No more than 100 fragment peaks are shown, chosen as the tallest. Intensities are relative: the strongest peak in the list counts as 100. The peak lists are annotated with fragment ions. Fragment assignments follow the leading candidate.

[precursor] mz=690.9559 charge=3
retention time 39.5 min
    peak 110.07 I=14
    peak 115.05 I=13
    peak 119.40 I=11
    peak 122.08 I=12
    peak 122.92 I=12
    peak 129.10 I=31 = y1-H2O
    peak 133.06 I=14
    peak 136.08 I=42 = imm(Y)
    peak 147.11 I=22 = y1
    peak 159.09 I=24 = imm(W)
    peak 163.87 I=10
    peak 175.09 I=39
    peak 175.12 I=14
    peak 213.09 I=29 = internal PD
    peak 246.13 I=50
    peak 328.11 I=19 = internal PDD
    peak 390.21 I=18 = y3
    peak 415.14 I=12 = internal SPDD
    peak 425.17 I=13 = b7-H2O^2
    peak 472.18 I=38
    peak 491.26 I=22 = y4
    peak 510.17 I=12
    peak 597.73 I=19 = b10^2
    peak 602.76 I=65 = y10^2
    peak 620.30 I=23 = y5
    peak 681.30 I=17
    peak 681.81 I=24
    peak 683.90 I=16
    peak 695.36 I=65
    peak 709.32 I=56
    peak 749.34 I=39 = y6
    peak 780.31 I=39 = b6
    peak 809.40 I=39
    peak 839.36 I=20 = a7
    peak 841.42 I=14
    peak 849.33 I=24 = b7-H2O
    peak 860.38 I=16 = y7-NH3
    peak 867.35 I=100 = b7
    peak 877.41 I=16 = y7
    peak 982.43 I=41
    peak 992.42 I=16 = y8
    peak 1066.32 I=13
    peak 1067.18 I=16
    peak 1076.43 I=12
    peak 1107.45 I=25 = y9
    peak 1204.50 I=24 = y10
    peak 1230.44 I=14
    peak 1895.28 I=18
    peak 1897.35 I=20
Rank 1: YSRDEESPDDQEETGWK
P(correct): 99%
Molecular formula: C86H123N23O37 | Calculated monoisotopic mass: 2069.8450 Da | Mass error: +0.4 ppm | Share of listed intensity explained: 52% | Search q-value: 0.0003 | Protein: Transmembrane 9 superfamily member (AXG93_4343s1660, A0A176VWY3) | Position in protein: 257-273 | Protein's organism: Marchantia polymorpha | Residues the ladder does not order: Y1-E6, G15-W16

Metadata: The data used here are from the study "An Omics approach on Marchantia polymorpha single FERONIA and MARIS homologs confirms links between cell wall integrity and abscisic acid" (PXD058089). Sample species: Marchantia polymorpha. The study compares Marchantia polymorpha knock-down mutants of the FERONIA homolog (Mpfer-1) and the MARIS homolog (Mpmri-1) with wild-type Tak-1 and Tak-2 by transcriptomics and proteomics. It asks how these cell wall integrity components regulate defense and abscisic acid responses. Proteolytic enzyme: trypsin. Peptides were fragmented with HCD and the spectra were recorded on Q Exactive Plus.